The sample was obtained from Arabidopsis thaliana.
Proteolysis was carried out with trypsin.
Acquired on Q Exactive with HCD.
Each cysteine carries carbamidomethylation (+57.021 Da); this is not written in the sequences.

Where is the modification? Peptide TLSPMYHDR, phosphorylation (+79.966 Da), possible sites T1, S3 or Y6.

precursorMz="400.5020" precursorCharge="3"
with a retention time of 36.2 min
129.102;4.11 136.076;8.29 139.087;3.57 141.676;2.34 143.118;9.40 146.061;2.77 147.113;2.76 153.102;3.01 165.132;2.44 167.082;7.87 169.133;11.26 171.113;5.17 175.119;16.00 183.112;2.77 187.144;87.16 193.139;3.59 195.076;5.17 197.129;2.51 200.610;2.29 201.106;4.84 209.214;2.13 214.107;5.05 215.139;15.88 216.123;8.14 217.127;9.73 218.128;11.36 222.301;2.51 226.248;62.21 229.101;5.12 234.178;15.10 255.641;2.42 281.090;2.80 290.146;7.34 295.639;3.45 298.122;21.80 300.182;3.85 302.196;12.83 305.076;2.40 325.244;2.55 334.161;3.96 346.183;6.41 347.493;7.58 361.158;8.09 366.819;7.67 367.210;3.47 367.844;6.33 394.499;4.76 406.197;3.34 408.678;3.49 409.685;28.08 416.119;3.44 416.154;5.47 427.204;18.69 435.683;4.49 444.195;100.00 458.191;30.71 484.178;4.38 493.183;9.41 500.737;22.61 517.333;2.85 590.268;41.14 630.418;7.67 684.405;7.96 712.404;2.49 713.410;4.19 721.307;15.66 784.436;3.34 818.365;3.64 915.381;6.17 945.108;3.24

Checked against b2+ at 215.139 and y7++ at 493.183: S3 fits, no fit for T1. Compatible with y6++ at 409.685, y4+ at 590.268 and y5+ at 721.307: S3. Not compatible: Y6. The site is S3, that is, TLS[Phospho]PMYHDR.

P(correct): 99%
Fragment matches:
y7-H3PO4++: 444.195
a2+: 187.144
y4+: 590.268
y6++: 409.685
y8-H3PO4++: 500.737
y3+: 427.204
y1+: 175.119
b2+: 215.139
y5+: 721.307
y7++: 493.183
imm. Y: 136.076
y5++: 361.158
y8+++: 366.819
y2+: 290.146
prec-H3PO4+++: 367.844
int(YHD): 416.154
int(PM): 229.101
y3++: 214.107
int(PM-CO): 201.106
prec-H2O+++: 394.499
y7-H2O++: 484.178
y6+: 818.365
y4++: 295.639
int(LS[Phospho]): 281.090
b2-H2O+: 197.129